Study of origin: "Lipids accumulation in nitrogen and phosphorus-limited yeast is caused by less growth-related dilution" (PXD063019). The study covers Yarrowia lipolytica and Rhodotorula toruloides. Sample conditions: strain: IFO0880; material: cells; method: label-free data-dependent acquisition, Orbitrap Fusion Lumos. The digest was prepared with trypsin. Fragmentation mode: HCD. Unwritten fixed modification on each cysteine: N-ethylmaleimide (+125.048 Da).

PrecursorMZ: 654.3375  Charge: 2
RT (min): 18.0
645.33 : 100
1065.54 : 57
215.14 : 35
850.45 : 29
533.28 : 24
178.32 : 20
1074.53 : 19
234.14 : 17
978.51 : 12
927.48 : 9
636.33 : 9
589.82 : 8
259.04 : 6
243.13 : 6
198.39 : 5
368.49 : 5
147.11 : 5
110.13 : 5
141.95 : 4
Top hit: EISGAPRPHESK
Posterior probability: 0.99
Mods: none
Elemental formula: C55H90N18O19
Monoisotopic mass: 1306.6630 Da
Precursor mass error: -1.9 ppm
Share of listed intensity explained: 85%
Measured neutral mass: 1306.660 Da
Matched peaks: {"147.11": "y1", "215.14": "a2", "234.14": "y2", "243.13": "b2", "533.28": "y10++", "589.82": "y11++", "645.33": "p-H2O++", "850.45": "y7", "927.48": "b9-H2O", "978.51": "y9", "1065.54": "y10", "1074.53": "b10"}